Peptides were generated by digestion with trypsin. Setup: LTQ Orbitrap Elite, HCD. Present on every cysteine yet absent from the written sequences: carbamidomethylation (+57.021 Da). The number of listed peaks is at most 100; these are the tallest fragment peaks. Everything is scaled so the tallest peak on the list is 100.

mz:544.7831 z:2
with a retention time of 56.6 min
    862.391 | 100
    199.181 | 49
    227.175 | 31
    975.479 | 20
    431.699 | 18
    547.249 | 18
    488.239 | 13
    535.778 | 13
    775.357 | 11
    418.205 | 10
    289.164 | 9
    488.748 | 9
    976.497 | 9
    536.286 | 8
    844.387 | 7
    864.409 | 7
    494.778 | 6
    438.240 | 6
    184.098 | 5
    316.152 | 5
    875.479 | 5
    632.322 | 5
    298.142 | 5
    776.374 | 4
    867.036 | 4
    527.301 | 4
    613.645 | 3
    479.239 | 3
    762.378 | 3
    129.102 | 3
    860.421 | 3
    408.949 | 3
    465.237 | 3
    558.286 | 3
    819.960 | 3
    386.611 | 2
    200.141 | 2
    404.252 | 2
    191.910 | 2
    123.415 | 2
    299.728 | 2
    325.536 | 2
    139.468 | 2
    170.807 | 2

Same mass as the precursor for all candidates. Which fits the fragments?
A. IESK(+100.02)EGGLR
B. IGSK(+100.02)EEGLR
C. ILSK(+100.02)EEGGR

Answer: C
Compare the matched b and y ions: 3 for A, 2 for B and 9 for C.

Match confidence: probable
Interpreted peaks: 199.18 a2 | 227.18 b2 | 289.16 y3 | 298.14 int. SK(+100.02)-H2O | 316.15 int. SK(+100.02) | 418.21 y4 | 431.70 y7 2+ | 479.24 y8-H2O 2+ | 488.24 y8 2+ | 535.78 parent-H2O 2+ | 547.25 y5 | 775.36 y6 | 844.39 y7-H2O | 862.39 y7 | 975.48 y8